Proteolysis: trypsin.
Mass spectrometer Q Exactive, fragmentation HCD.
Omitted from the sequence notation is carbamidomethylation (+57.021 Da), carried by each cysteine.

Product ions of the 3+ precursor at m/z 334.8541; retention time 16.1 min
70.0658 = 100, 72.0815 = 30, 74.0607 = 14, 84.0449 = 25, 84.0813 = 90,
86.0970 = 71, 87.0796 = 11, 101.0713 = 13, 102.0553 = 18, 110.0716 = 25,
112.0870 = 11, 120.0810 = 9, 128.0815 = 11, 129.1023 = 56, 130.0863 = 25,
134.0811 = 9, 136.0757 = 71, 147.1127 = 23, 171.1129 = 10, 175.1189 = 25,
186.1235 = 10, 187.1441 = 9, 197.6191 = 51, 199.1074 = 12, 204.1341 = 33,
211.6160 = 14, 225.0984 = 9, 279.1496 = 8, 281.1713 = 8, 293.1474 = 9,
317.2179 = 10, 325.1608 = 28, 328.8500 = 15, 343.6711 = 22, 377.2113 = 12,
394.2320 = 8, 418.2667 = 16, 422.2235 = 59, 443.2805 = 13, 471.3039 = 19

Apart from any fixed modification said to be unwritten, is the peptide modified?
No, there is none to report.

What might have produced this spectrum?
ARGHYTIGK [99%]

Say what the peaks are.
y1²⁺: 74.0607
immonium K-NH3: 84.0813
immonium L/I: 86.0970
immonium H: 110.0716
immonium R-NH3: 112.0870
y1-H2O: 129.1023
y1-NH3: 130.0863
b3-H2O²⁺: 134.0811
immonium Y: 136.0757
y1: 147.1127
int. IG: 171.1129
y2-H2O: 186.1235
y2: 204.1341
b4²⁺: 211.6160
b5²⁺: 293.1474
y3: 317.2179
precursor-H2O³⁺: 328.8500
b6²⁺: 343.6711
a4: 394.2320
y4: 418.2667
b4: 422.2235